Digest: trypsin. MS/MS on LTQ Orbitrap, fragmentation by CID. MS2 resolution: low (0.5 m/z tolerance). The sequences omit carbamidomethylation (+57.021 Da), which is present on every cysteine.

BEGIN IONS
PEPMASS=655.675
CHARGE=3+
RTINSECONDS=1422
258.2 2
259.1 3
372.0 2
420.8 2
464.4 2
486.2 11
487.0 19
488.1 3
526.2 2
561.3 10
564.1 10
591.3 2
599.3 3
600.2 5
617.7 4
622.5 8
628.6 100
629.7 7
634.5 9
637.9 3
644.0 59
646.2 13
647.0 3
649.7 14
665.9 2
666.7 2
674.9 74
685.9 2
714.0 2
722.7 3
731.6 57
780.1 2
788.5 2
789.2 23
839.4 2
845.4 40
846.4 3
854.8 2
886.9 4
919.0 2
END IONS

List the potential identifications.
  QM[+15.9949]LDLGGLGHSASLHTRR (prob. 99%)

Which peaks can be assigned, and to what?
464.4 is y8(2+) | 561.3 is y10(2+) | 617.7 is y11(2+) | 674.9 is y13(2+) | 731.6 is y14(2+) | 789.2 is y15(2+) | 845.4 is y16(2+) | 919.0 is y17(2+) | 665.9 is y13-H2O(2+) | 780.1 is y15-H2O(2+) | 258.2 is b2-H2O | 259.1 is b2-NH3 | 486.2 is b4-H2O | 487.0 is b4-NH3 | 600.2 is b5-NH3 | 886.9 is b17-H2O(2+) | 646.2 is y12(2+) or a6 | 649.7 is p-H2O(3+) | 488.1 is b4-NH3 isotope